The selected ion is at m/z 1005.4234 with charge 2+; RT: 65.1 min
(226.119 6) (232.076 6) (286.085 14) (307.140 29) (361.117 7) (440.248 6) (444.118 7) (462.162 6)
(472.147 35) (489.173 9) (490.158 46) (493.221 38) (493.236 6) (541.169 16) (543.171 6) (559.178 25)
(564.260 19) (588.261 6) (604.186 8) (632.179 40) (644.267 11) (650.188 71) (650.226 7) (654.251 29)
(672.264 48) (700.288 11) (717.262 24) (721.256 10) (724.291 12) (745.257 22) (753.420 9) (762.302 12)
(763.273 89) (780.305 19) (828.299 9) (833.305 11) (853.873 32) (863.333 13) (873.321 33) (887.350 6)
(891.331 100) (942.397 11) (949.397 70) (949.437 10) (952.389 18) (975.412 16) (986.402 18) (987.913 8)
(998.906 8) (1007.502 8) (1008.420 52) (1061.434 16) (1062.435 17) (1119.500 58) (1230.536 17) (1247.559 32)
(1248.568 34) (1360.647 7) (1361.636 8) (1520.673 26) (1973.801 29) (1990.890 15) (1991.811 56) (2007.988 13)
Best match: [+42.0106]-TC[+57.0215]GEC[+57.0215]IQIGPQC[+57.0215]AWC[+57.0215]K
How sure: 0.99
Modifications: acetylation on the N-terminus, carbamidomethylation on C2, carbamidomethylation on C5, carbamidomethylation on C12 and carbamidomethylation on C15
Error: +2.9 ppm
Cleavages seen: 11 of 15
Stretches of unproven order: T1-C2, I8-G9, P10-Q11, C15-K16
Ion assignments: internal PQ 226.119; internal C[+57.0215]A 232.076; b2-H2O 286.085; y2 307.140; b3 361.117; a4 462.162; b4-H2O 472.147; b4 490.158; y3 493.221; y4 564.260; b5-H2O 632.179; b5 650.188; y5 724.291; b6-H2O 745.257; b6 763.273; y14(2+) 853.873; a7 863.333; b7-H2O 873.321; b7 891.331; y7 949.397; b8-H2O 986.402; b9 1061.434; b9 iso1 1062.435; y9 1119.500; y10-NH3 1230.536; y10 1247.559; y10 iso1 1248.568; y11 1360.647; y12 1520.673

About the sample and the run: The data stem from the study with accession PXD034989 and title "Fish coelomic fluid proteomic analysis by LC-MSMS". The digest was prepared with trypsin. The mass spectrometer used for acquisition was timsTOF Pro.